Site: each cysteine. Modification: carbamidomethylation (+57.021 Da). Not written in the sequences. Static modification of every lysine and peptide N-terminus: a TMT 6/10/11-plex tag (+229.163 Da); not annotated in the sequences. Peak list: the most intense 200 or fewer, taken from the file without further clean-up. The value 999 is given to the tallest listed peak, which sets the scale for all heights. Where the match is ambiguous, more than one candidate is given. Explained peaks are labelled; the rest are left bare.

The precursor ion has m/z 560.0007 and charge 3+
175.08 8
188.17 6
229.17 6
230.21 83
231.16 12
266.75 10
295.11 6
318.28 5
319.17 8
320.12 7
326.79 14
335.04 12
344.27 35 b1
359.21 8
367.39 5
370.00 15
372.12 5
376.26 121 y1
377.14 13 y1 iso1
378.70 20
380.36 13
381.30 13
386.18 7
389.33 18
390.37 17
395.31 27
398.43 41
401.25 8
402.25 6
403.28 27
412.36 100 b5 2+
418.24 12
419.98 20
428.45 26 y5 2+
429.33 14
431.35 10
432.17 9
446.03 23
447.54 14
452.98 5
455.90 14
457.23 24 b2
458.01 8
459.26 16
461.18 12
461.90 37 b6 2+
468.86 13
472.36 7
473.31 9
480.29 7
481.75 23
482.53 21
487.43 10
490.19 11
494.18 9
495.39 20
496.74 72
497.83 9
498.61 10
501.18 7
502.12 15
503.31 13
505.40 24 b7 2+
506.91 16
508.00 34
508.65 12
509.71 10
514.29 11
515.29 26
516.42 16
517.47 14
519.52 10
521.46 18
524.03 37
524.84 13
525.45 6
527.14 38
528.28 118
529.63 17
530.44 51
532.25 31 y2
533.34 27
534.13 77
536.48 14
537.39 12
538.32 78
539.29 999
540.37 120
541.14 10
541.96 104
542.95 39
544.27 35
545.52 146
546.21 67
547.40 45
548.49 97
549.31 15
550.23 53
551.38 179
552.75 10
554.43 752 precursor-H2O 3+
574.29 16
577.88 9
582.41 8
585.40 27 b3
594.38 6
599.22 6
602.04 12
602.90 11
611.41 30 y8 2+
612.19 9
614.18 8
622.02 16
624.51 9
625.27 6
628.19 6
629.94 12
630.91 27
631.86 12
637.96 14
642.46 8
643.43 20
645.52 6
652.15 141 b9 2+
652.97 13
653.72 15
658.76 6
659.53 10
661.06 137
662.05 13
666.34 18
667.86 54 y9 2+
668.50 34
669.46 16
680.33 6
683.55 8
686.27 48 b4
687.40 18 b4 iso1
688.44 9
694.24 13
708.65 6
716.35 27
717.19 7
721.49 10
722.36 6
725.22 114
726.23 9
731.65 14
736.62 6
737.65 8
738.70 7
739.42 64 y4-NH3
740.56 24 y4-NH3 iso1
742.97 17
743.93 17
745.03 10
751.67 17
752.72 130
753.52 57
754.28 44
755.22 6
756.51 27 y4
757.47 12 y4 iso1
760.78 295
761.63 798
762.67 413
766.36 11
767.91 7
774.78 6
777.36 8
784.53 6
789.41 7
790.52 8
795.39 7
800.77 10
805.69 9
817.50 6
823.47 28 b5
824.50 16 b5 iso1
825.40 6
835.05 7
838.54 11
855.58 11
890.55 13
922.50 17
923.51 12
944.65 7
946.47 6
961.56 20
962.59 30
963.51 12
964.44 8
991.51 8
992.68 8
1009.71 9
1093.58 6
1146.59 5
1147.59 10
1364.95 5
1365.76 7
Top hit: NLQTHVSHRK, very high, 99%
Modifications: only the fixed ones
Elemental formula: C67[13C]8H126N22[15N]2O19
Theoretical neutral mass: 1676.9840 Da
Precursor error: -2.2 ppm
Share of listed intensity explained: 21%
Bonds covered: 9 of 9
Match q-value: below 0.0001
Protein's organism: Rattus norvegicus
Precursor neutral mass: 1676.980 Da

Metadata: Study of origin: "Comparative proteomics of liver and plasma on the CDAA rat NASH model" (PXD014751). Sample organism: Rattus norvegicus. Sample conditions: strain: Han Wistar (RjHan:WI); time: 12 weeks on diet; diet: CDAA and CSAA animals mixed in one TMT plex. The digest was prepared with trypsin. Instrument: Orbitrap Fusion Lumos, CID. Fragment masses are of low resolution, good to about 0.5 m/z.